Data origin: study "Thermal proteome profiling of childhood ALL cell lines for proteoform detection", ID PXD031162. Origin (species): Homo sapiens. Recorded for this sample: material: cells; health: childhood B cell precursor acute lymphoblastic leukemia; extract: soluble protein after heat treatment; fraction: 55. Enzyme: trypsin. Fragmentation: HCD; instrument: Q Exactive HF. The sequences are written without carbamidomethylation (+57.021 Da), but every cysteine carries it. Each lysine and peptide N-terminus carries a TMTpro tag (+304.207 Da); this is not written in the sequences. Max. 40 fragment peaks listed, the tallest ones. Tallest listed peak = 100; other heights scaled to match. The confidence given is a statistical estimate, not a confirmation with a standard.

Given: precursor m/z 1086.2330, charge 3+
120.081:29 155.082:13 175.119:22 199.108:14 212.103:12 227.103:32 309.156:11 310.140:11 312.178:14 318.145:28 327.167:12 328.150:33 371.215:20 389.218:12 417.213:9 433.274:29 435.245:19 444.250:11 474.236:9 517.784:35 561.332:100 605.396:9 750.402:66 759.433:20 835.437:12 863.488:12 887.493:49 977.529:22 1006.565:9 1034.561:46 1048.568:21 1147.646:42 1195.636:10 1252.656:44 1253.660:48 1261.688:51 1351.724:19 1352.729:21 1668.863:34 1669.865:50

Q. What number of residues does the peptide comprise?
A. 26 residues in total.

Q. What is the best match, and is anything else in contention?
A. QQPTQFINPETPGYVGFANLPNQVHR, almost certain

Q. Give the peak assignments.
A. 120.081 = imm F; 155.082 = internal PG; 175.119 = y1; 199.108 = internal PT; 212.103 = internal NP; 227.103 = internal PE; 309.156 = internal QPT-H2O; 310.140 = internal PET-H2O; 312.178 = y2; 318.145 = internal PGY; 327.167 = internal QPT; 328.150 = internal PET; 389.218 = internal QFI; 417.213 = internal PGYV; 433.274 = b1; 474.236 = internal PTQF; 561.332 = b2; 750.402 = y6; 759.433 = b4; 863.488 = y7; 887.493 = b5; 977.529 = y8; 1006.565 = a6; 1034.561 = b6; 1048.568 = y9; 1147.646 = b7; 1195.636 = y10; 1252.656 = y11; 1253.660 = y11 M+1; 1261.688 = b8; 1351.724 = y12; 1352.729 = y12 M+1; 1668.863 = y15; 1669.865 = y15 M+1